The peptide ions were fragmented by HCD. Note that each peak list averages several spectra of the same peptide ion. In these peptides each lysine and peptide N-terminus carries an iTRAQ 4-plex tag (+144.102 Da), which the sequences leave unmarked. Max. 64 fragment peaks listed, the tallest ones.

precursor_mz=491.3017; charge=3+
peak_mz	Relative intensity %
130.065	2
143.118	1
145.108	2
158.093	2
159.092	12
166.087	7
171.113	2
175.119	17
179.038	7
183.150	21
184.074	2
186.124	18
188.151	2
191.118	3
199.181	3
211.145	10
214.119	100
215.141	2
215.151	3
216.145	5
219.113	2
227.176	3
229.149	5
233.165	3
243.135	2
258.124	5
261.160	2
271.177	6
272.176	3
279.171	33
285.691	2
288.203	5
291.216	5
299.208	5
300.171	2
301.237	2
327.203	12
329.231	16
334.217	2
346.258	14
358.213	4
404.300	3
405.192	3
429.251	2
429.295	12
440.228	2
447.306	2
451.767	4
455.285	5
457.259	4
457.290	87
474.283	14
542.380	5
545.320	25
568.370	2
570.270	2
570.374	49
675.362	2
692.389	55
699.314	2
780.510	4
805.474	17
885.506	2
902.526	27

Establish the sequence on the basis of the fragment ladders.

Since the precursor at m/z 491.3017 has charge 3+, its neutral mass is 1470.883 Da.

Here is the y series, read from the C-terminus and starting from water plus a proton (19.018):
y1 175.119: +156.101 = R
y2 288.203: +113.084 = L/I
y3 474.283: +186.080 = W
y4 545.320: +71.037 = A
y5 692.389: +147.069 = F
y6 805.474: +113.085 = L/I
y7 902.526: +97.052 = P
Last y ion to whole peptide (MH+): 569.36 = an unassigned stretch

Reading the b ions from the N-terminus, with a proton (1.007) as the start:
b1 216.145: +215.138 = A with the terminal +144.10
b2 329.231: +113.086 = L/I
b3 457.290: +128.059 = Q
b4 570.374: +113.084 = L/I
b6 780.510: +210.136 = possibly L/I + P (order not shown)

The spectrum matches ALQIPLFAWLR, whose calculated mass is 1470.883 Da. The ladders do not distinguish L from I.

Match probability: 99%
Explained peaks: 457.290 (b3); 692.389 (y5); 570.374 (b4); 902.526 (y7); 545.320 (y4); 183.150 (internal IP-CO); 805.474 (y6); 175.119 (y1); 329.231 (b2); 474.283 (y3); 429.295 (a3); 159.092 (imm. W); 211.145 (internal IP); 271.177 (y2-NH3); 542.380 (a4); 216.145 (b1); 288.203 (y2); 258.124 (internal AW); 358.213 (internal PLF); 457.259 (y3-NH3); 451.767 (y7²⁺); 780.510 (b6); 272.176 (internal WL-CO); 405.192 (internal FAW); 191.118 (internal FA-CO); 233.165 (internal LF-CO); 429.251 (internal PLFA); 158.093 (y1-NH3); 188.151 (a1); 300.171 (internal WL); 301.237 (a2); 145.108 (cleaved tag); 219.113 (internal FA); 675.362 (y5-NH3); 885.506 (y7-NH3); 261.160 (internal LF)